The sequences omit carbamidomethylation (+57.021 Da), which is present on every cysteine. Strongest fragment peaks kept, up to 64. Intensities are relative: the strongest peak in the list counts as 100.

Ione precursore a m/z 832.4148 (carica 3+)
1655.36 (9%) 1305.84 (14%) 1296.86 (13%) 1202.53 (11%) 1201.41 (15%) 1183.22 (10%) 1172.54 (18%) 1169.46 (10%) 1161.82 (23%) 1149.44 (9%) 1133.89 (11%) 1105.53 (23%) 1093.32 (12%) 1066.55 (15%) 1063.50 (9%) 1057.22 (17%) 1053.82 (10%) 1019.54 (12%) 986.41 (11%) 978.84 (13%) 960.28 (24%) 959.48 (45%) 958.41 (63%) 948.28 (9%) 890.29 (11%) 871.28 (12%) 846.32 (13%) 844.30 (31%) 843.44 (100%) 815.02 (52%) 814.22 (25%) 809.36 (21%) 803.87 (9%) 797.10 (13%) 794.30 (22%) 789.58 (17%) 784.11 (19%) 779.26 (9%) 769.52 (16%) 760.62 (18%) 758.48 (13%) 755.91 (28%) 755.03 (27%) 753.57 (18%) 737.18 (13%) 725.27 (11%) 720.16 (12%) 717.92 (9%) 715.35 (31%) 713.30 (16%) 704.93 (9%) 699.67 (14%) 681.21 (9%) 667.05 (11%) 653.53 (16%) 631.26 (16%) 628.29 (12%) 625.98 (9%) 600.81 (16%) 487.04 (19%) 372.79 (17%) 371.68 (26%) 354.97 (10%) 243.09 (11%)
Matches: {"AFK[+6.0201]DIDIEDLEELDPDFIM[+15.9949]AK[+6.0201]": 0.90, "AFK[+6.0201]DIDIEDLEELDP[+15.9949]DFIMAK[+6.0201]": 0.10}
Localization is not certain.
Elemental formula: C99[13C]12H171N23O39S
Theoretical neutral mass: 2494.2228 Da
Backbone bonds with an ion: 7 of 20
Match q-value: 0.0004
Observed mass: 2494.223 Da
Stretches of unproven order: A1-I7, D9-E11, E12-L13, P15-D16, F17-A20
Fragment ions (top candidate):
  631.26 y5
  843.44 y7
  958.41 y8
  600.81 y10++
  779.26 y13++
  809.36 b7
  769.52 b13++
  1172.54 b20++
  844.30 y7 M+1
  959.48 y8 M+1

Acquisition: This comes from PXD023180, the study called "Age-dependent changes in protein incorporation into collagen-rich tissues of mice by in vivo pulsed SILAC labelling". The biological material was derived from Mus musculus. Sample details: treatment: pulsed SILAC heavy lysine diet. Proteins were proteolysed with trypsin. Fragmented using CID. Expect fragment mass errors of up to 0.5 m/z.